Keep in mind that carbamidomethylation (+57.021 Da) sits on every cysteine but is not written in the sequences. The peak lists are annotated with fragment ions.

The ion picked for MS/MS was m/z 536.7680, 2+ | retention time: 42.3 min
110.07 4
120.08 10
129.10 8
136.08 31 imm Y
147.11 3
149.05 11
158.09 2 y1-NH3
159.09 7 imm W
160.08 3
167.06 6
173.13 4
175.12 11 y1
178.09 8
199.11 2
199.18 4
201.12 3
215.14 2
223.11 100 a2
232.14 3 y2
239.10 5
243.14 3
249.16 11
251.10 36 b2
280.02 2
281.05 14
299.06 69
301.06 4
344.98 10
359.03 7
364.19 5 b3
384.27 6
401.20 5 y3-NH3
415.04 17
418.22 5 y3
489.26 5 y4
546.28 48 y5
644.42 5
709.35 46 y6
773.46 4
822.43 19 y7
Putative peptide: SYLYGAWGR, 99%
Modifications: none; Theoretical neutral mass: 1071.5138 Da; Precursor error: +7.1 ppm; Share of listed intensity explained: 59%; Backbone bonds with an ion: 7 of 8; Source protein: Olfactomedin-4 (OLFM4, Q6UX06); Protein's organism: Homo sapiens; Measured neutral mass: 1071.521 Da; Order not shown by the fragments: S1-Y2

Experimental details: Taxon: Homo sapiens. Fragmentation was carried out by HCD.